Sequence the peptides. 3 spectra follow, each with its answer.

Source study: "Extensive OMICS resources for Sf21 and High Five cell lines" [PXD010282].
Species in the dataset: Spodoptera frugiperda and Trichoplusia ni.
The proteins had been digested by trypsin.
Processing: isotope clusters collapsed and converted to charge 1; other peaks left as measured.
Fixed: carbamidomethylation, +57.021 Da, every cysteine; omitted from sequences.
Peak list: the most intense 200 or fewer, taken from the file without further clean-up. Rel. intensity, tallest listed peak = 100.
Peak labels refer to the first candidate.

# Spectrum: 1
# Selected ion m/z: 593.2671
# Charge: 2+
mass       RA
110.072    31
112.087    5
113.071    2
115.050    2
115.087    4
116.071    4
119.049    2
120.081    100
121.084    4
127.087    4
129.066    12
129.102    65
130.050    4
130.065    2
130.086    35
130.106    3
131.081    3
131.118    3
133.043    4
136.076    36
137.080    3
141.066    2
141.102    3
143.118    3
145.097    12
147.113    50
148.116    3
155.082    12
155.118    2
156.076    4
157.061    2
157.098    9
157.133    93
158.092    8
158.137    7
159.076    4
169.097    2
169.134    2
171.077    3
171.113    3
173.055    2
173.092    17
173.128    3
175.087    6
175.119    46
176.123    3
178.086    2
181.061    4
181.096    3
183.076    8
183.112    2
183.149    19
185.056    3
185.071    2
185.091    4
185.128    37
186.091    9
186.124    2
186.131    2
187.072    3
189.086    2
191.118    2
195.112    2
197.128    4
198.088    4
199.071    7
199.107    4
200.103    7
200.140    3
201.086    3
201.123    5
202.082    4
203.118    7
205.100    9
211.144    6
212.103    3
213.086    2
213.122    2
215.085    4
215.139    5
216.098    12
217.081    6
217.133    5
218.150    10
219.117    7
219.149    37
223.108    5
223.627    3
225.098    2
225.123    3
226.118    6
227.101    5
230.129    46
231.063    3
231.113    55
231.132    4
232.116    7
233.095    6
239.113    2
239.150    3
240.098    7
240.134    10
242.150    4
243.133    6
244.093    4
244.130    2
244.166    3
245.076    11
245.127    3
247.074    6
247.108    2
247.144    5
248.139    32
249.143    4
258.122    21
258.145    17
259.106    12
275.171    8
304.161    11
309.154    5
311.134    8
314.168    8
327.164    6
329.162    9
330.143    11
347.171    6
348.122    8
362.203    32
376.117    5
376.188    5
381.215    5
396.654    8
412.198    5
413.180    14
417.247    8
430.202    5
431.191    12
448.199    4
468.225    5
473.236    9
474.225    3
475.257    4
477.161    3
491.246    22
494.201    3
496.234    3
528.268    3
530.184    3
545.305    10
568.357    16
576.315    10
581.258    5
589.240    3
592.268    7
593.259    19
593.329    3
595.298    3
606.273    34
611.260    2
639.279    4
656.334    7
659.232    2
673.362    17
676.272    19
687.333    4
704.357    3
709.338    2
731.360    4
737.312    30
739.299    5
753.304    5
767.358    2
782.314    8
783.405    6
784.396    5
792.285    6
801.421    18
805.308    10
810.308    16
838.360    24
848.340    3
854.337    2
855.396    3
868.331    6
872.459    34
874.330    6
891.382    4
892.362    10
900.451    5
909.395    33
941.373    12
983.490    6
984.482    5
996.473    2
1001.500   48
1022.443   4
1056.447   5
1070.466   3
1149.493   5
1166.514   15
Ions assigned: immonium F (120.081); y1-H2O (129.102); y1 (147.113); y1-NH3 (130.086); y5 (606.273); y8 (909.395); y3 (362.203); a2 (248.139); y6 (737.312); y7 (838.360); y4 (491.246); b2-H2O (258.122); b6-H2O (676.272); y2-NH3 (258.145); b2-NH3 (259.106); b4-NH3 (431.191); b3-NH3 (330.143); y4-H2O (473.236); b3-H2O (329.162); y2 (275.171); int(TMD) (348.122); b3 (347.171); int(MDE) (376.117); y8-H2O (891.382); a2 isotope (249.143); immonium F isotope (121.084); int(TMDE) (477.161); y5-NH3 (589.240); y1 isotope (148.116)
Possible identities:
1. QFATMDESQK picked at isotope +1: 99%

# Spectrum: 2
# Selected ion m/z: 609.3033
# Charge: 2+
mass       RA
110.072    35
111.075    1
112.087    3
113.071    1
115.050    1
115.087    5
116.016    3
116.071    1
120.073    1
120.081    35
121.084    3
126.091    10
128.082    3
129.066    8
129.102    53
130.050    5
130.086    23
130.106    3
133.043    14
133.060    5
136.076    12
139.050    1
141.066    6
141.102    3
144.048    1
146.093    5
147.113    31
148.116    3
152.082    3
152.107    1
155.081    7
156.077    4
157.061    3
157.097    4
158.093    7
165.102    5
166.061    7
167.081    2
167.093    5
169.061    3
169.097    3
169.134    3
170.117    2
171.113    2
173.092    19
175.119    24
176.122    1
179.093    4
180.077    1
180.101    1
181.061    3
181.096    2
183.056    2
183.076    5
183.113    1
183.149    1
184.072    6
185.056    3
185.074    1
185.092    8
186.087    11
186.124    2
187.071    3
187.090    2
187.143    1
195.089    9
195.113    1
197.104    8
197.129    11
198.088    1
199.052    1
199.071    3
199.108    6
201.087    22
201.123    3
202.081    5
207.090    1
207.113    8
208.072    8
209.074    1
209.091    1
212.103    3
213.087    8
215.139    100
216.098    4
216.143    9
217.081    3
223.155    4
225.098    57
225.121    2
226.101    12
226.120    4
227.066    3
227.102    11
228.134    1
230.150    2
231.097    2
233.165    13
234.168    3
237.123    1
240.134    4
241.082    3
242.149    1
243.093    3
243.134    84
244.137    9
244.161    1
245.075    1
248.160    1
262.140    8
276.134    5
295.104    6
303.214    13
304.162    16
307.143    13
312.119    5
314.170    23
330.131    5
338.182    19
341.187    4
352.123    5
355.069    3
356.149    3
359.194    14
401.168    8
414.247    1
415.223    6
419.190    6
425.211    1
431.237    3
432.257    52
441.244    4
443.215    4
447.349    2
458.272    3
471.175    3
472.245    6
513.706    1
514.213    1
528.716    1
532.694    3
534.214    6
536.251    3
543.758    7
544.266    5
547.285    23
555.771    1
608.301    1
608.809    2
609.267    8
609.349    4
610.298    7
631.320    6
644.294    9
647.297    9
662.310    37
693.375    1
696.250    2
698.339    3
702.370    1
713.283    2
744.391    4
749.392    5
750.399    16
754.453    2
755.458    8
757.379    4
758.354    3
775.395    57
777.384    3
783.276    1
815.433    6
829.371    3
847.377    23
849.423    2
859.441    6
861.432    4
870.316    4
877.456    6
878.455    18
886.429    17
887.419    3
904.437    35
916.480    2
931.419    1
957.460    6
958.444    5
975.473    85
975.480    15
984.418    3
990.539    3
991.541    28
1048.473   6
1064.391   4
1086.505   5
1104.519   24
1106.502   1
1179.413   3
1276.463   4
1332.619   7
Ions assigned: a2 (215.139); y8 (975.473); b2 (243.134); y6 (775.395); y1-H2O (129.102); y3 (432.257); y5 (662.310); y7 (904.437); y1 (147.113); y9 (1104.519); y4 (547.285); b3 (314.170); y1-NH3 (130.086); int(EA) (201.087); int(EA-CO) (173.092); y7-H2O (886.429); y2 (303.214); a2 isotope (216.143); b2 isotope (244.137); y5-H2O (644.294); y9-H2O 2+ (543.758); y8-H2O (957.460); y9-H2O (1086.505); y8-NH3 (958.444); int(EAE-H2O) (312.119); int(EAE) (330.131); int(EA-H2O) (183.076); b4 (443.215); y6-H2O (757.379); immonium R-NH3 (112.087); int(DE-H2O) (227.066); y1-H2O isotope (130.106); b9 2+ (536.251); y1 isotope (148.116); int(DE-CO) (217.081); b2-H2O (225.121); y3-H2O (414.247); int(DE) (245.075)
Possible identities:
1. LEAELDDERK: 99%

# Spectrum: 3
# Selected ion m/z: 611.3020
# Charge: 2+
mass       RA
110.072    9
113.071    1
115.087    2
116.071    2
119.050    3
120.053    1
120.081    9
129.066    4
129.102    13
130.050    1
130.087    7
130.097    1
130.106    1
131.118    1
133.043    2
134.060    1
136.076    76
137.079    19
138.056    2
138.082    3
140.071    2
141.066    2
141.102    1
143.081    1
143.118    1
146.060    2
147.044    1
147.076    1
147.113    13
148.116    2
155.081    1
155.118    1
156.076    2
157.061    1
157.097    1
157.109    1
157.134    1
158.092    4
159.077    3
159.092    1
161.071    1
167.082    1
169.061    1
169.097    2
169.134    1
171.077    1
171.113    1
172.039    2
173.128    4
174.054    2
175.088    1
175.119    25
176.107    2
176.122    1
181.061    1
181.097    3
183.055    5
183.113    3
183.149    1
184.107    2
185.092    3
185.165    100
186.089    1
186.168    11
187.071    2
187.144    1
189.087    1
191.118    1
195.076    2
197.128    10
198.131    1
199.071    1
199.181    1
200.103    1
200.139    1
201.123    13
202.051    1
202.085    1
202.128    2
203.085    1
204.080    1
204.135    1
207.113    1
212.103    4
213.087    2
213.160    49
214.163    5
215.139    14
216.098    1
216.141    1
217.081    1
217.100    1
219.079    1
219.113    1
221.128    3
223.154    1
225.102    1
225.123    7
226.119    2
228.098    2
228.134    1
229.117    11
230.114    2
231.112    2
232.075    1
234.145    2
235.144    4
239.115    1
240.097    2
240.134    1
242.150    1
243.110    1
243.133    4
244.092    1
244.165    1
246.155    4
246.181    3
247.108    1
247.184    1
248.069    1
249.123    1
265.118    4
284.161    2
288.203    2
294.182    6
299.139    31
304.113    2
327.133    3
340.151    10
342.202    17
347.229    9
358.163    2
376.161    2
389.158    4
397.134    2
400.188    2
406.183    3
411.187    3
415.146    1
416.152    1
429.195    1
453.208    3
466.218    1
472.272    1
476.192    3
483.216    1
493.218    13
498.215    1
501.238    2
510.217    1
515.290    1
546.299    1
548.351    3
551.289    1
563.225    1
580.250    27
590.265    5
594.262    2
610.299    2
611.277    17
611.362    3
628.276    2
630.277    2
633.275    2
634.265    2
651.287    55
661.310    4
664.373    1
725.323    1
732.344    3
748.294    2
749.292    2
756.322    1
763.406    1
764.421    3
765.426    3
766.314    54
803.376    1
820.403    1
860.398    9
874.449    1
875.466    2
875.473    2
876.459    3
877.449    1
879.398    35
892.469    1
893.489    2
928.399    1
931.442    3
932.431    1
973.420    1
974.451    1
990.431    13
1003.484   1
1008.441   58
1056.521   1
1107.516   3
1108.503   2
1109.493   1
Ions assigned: a2 (185.165); y9 (1008.441); y6 (651.287); y7 (766.314); b2 (213.160); y8 (879.398); y5 (580.250); y1 (175.119); b3 (342.202); int(EL-CO) (215.139); int(VE-CO) (201.123); y9-H2O (990.431); y4 (493.218); int(VE) (229.117); a2 isotope (186.168); int(ELD-H2O) (340.151); int(EL-H2O) (225.123); b2 isotope (214.163); y1-NH3 (158.092); y3-NH3 (389.158); int(EL) (243.133); y2 (246.155); y3 (406.183); int(AS) (159.077); y4-NH3 (476.192); y10 (1107.516); int(DA) (187.071); immonium C(cam) (133.043); int(ELD) (358.163); int(AS-H2O) (141.066); y7-NH3 (749.292); y6-NH3 (634.265); y6-H2O (633.275); int(VE-CO) isotope (202.128); y5-NH3 (563.225); y1-H2O (157.109); int(EL-CO) isotope (216.141); int(CA) (232.075); y1 isotope (176.122); int(ELDA) (429.195); int(SC) (248.069); int(CA-CO) (204.080)
Possible identities:
1. LVELDASSCAR picked at isotope +1: 99%